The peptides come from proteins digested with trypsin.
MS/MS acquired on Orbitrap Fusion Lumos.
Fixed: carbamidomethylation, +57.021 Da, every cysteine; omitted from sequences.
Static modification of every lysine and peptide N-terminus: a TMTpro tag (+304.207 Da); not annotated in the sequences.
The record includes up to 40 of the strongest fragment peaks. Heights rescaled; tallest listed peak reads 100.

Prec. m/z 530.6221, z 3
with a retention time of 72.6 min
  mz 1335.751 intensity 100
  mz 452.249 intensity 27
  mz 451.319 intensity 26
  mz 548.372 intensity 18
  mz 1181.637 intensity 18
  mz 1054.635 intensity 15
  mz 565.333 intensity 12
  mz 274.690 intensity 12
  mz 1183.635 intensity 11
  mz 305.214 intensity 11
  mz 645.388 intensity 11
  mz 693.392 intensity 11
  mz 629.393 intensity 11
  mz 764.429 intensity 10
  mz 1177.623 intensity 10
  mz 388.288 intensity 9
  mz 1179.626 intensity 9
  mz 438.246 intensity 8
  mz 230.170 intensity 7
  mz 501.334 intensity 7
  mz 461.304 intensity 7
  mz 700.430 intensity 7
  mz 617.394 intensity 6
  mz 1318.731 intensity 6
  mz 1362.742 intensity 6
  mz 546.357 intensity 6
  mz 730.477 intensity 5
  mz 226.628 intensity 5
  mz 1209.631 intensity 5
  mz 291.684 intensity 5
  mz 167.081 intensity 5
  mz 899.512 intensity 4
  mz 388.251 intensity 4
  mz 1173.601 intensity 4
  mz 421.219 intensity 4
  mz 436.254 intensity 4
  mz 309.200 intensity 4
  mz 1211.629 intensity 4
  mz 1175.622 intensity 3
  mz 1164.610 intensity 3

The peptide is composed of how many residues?
Residues: 8.

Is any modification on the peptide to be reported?
Yes, record oxidation on M1.

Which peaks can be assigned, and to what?
452.249 is b1, 451.319 is y1, 565.333 is b2, 305.214 is tag ion, 693.392 is b3, 629.393 is b3-CH4SO, 501.334 is b2-CH4SO, 291.684 is y2++

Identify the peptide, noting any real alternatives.
M[Oxidation]LQEGEMK
Estimated confidence: very strong, 99%

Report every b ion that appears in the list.
b1, b2 and b3.